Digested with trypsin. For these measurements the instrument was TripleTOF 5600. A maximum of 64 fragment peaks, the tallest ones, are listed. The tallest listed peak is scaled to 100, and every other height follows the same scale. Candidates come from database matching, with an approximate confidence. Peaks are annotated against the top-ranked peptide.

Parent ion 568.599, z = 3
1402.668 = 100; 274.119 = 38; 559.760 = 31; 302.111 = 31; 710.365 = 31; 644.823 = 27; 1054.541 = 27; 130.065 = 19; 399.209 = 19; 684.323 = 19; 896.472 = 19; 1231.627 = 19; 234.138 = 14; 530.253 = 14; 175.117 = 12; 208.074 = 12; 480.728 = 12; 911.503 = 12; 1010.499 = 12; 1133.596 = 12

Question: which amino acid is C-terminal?
Arginine (R)

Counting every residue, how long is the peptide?
15 residues.

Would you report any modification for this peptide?
Yes, as follows: oxidation on M10.

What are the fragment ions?
mz,ion
175.117,y(1)
274.119,a(2)
302.111,b(2)
399.209,y(3)
480.728,y(8)++
530.253,y(14)+++
559.760,y(10)++
644.823,y(12)++
1231.627,y(11)
1402.668,y(13)

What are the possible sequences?
DWNGLGTSVM(+15.99)EVSHR
Posterior probability: 0.99